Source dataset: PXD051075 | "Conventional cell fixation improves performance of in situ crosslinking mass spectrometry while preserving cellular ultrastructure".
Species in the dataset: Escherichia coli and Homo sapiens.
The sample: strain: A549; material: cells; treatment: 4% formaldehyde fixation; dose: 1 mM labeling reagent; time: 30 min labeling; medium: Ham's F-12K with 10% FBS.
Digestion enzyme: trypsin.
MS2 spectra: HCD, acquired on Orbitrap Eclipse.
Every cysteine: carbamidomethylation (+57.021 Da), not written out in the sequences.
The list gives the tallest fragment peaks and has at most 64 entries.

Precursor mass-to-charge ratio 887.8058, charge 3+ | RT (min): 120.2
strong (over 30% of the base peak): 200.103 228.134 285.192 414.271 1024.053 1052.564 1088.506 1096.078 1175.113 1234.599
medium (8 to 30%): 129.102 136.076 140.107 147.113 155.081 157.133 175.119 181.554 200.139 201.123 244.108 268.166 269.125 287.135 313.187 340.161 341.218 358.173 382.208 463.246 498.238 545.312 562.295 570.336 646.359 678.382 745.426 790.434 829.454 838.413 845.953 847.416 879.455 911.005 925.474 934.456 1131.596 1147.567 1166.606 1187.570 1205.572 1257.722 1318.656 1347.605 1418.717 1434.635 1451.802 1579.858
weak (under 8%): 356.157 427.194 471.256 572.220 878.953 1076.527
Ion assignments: {"y1+ +K": 147.113, "y4+ +PGI": 414.271, "y5+ +M": 545.312, "y6+ +T": 646.359, "y7+ +V": 745.426, "y11+": 1257.722, "y13+ +GH": 1451.802, "y15+ +GA": 1579.858, "y15++": 790.434, "y17++ +LQ": 911.005, "y19++ +PE": 1024.053, "y20++ +G": 1052.564, "y21++ +S": 1096.078, "y22++ +A": 1131.596, "y23++ +S": 1175.113, "b3+ +AGA": 200.103, "b4+ +I": 313.187, "b6+ +SA": 471.256, "y1-H2O+": 129.102, "y16-NH3++": 845.953, "y23-NH3++": 1166.606, "b5-H2O+": 382.208, "a4+": 285.192, "internal GP": 155.081, "internal QV-CO": 200.139, "internal IS": 201.123, "internal QV": 228.134, "internal PGI": 268.166, "internal LQV": 341.218}
Peptide: AGAISASGPELQGAGHSK(+56.03)LQVTMPGIK
Estimated probability: 0.85
Other contenders: another sequence or form, probability 0.15
PTMs: propionylation on K18 | Elemental formula: C115H193N33O37S | Calculated monoisotopic mass: 2660.3956 Da | Matched intensity: 58% | Cleavages seen: 15 of 26 | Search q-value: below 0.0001 | Species: Homo sapiens | Measured neutral mass: 2660.396 Da